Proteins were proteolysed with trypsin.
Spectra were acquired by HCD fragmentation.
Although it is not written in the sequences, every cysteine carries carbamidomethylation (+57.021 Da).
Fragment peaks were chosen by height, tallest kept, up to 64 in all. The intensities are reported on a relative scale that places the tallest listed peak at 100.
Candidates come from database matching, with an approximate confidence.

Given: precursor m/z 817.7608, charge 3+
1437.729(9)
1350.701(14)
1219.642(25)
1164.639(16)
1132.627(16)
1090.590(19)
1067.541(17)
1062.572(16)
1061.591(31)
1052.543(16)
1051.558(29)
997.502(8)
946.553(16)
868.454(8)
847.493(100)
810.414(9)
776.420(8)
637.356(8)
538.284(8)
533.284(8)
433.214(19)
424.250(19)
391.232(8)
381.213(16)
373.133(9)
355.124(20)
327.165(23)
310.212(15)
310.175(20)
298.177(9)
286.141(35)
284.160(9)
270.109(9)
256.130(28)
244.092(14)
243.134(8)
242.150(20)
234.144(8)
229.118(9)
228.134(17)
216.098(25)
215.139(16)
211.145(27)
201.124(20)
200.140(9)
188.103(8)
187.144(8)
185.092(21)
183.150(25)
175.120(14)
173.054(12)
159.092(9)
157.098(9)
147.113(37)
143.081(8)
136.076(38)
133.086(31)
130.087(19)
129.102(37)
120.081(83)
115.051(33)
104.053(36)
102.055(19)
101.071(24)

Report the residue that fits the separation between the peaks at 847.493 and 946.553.
A gap of 99.060 fits valine (V), residue mass 99.068.

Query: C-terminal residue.
The residue is lysine (K).

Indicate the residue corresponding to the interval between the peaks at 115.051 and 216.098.
The gap equals 101.047 and corresponds to threonine (T), which has a residue mass of 101.048.

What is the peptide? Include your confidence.
(carb)-ATPLSSTVTLSMSADVPLVVEYK [firm, 99%]

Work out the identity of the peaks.
147.113 (y1), 310.175 (y2), 538.284 (y4), 637.356 (y5), 847.493 (y7), 424.250 (y7^2), 946.553 (y8), 1061.591 (y9), 1132.627 (y10), 1219.642 (y11), 1350.701 (y12), 1437.729 (y13), 115.051 (b1), 216.098 (b2), 129.102 (y1-H2O), 130.087 (y1-NH3), 188.103 (a2), 286.141 (internal ADV), 298.177 (internal PLS), 310.212 (internal VPL), 433.214 (internal TLSM), 102.055 (E immonium), 104.053 (M immonium), 136.076 (Y immonium)

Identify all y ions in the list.
y1, y2, y4, y5, y7, y8, y9, y10, y11, y12 and y13.

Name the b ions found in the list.
b1 and b2.